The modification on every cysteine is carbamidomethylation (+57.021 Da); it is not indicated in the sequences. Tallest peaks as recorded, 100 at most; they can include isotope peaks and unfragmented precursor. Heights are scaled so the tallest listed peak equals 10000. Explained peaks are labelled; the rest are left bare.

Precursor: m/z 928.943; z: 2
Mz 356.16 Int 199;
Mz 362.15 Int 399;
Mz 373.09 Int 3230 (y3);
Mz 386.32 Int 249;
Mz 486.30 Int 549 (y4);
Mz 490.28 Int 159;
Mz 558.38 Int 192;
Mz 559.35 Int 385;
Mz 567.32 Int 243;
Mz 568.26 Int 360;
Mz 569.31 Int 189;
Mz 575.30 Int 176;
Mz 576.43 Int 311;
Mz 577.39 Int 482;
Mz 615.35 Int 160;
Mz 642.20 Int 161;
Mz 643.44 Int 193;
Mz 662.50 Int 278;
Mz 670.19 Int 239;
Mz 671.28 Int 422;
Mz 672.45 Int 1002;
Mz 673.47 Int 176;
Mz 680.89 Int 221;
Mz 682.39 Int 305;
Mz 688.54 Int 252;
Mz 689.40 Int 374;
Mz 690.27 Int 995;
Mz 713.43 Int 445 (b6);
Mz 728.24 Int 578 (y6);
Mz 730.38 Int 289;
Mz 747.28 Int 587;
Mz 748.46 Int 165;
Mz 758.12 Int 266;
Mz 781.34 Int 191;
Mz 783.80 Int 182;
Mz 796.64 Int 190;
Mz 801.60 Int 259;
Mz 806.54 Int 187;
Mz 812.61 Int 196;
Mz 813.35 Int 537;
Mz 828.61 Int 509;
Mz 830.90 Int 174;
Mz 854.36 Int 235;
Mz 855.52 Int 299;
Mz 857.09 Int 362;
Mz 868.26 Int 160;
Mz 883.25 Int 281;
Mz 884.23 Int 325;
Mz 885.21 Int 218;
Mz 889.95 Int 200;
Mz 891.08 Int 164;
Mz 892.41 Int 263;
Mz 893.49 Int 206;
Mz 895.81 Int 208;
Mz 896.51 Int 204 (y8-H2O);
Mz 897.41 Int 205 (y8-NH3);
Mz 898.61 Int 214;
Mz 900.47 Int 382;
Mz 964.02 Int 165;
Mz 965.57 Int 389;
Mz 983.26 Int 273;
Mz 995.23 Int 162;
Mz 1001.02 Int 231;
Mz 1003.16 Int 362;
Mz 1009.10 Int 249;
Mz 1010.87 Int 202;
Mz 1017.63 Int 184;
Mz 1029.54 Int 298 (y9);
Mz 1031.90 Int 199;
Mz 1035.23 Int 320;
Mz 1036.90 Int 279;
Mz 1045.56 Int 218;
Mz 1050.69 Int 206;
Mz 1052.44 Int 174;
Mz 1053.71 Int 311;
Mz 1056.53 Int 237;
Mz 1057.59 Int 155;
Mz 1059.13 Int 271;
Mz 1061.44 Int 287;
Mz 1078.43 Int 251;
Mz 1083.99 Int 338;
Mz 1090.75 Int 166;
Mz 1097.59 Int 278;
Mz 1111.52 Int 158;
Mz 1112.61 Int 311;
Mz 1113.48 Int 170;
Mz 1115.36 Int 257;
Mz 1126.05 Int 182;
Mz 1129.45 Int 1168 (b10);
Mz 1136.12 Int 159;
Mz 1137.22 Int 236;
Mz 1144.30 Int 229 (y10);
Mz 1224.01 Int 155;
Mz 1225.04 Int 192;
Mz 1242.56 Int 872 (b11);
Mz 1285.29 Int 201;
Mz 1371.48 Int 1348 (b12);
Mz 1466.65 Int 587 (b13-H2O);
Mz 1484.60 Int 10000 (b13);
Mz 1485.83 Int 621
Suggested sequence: DVQKEIDN[+0.9840]GEIEIPQE - 0.95
Calculated monoisotopic mass: 1855.8687 Da
Backbone bonds with an ion: 6 of 15
Source protein: Large ribosomal subunit protein uL11A (rpl1201, P0CT83)
Protein positions: 150-165
Species: Schizosaccharomyces pombe
Precursor neutral mass: 1855.871 Da
Order taken from the database: D1-I6, N8-E10, P14-E16

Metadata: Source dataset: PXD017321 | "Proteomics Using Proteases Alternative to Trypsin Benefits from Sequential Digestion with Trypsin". The sample was obtained from Schizosaccharomyces pombe OY26. Recorded for this sample: strain: oy26; material: whole cell lysate; extract: in-gel digest with AspN. The protein sample was treated with Asp-N for digestion. The instrument was LTQ Orbitrap Elite, and the fragmentation method was CID. Fragment m/z values are accurate only to about 0.5.